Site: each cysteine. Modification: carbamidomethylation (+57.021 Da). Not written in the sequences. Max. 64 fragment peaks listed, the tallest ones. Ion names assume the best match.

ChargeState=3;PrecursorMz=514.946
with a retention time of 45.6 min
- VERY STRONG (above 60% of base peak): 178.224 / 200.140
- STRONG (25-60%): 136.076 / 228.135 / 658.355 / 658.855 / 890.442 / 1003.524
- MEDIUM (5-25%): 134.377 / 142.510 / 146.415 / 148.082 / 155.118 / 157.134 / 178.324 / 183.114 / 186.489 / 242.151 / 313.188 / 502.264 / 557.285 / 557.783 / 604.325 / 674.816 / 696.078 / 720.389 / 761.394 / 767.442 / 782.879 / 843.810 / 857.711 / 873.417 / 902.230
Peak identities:
761.394	y6
890.442	y7
1003.524	y8
502.264	y8++
658.355	y11++
228.135	b2
873.417	y7-NH3
557.285	y9-H2O++
557.783	y9-NH3++
200.140	a2
242.151	int. LQ
313.188	int. ALQ
658.855	y11++ isotope
Proposed peptide: NLALQLEQESNKR - strong, 90%
Molecular formula: C64H111N21O23
Calculated monoisotopic mass: 1541.8162 Da
Matched intensity: 51%
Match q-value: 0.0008

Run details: enzyme=trypsin. What were the spectra measured on? Orbitrap Fusion Lumos.